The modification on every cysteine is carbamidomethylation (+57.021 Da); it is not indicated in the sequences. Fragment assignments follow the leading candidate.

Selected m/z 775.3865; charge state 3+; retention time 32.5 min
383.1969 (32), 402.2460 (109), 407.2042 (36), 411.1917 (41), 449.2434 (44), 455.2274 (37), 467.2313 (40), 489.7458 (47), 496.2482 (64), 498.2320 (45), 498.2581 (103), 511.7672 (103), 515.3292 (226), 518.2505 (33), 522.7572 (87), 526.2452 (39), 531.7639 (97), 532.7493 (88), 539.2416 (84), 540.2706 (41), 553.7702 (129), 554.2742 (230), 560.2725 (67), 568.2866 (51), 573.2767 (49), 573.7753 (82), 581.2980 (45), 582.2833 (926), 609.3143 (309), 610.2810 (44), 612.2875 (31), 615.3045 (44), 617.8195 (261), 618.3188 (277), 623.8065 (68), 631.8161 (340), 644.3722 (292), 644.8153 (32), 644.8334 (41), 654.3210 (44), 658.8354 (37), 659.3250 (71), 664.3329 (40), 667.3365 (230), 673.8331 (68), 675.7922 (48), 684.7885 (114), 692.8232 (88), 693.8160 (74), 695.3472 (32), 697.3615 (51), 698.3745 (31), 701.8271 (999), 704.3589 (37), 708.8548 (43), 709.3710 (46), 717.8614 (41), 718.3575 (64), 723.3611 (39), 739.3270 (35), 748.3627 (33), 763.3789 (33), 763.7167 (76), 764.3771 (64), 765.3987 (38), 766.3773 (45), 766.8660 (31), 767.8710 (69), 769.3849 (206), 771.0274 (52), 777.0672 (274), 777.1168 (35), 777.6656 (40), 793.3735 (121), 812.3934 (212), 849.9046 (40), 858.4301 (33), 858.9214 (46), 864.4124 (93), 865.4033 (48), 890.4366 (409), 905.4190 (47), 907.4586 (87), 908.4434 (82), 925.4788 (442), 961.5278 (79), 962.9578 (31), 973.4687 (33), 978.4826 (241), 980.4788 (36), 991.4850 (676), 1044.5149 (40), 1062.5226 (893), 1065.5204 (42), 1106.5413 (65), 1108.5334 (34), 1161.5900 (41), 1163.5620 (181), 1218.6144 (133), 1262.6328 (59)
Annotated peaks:
* 582.2833 = b12++
* 1062.5226 = y9
* 991.4850 = y8
* 890.4366 = y7
* 631.8161 = b13++
* 609.3143 = b5
* 644.3722 = y5
* 978.4826 = b10
* 667.3365 = b14++
* 515.3292 = y4
* 769.3849 = prec-H2O+++
* 1163.5620 = b12
* 1218.6144 = y11
* 553.7702 = b11++
* 402.2460 = y3
* 531.7639 = y9++
* 522.7572 = y9-H2O++
* 907.4586 = b9
* 573.7753 = b12-NH3++
* 673.8331 = y12++
* 1106.5413 = b11
* 496.2482 = y8++
* 718.3575 = b15++ isotope
* 1262.6328 = b13
* 573.2767 = b12-H2O++
* 489.7458 = b10++
* 905.4190 = b18++
* 581.2980 = y10++
* 766.3773 = y15++
* 498.2320 = PSGGAQ internal
* 708.8548 = b15-H2O++
* 1161.5900 = y10
* 717.8614 = b15++
* 1044.5149 = y9-H2O
* 849.9046 = y17-NH3++
* 858.4301 = y17++
* 973.4687 = y8-H2O
* 766.8660 = b16-NH3++
Peptide: VMIHQPSGGAQGVATDMEINLR 99%
Formula: C97H162N30O32S2; Calculated monoisotopic mass: 2323.1413 Da; Intensity explained: 54%; Bonds covered: 12 of 21; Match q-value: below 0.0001; Precursor neutral mass: 2323.138 Da; Order not shown by the fragments: V1-Q5, P6-S7, D16-M17, N20-R22

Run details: This sample is of Flavobacterium sp. F52 origin. Sample details: strain: DSM2064 (UW101); material: whole cells; medium: minimal A medium with xyloglucan. Proteins were digested with trypsin. Acquired on Orbitrap Fusion.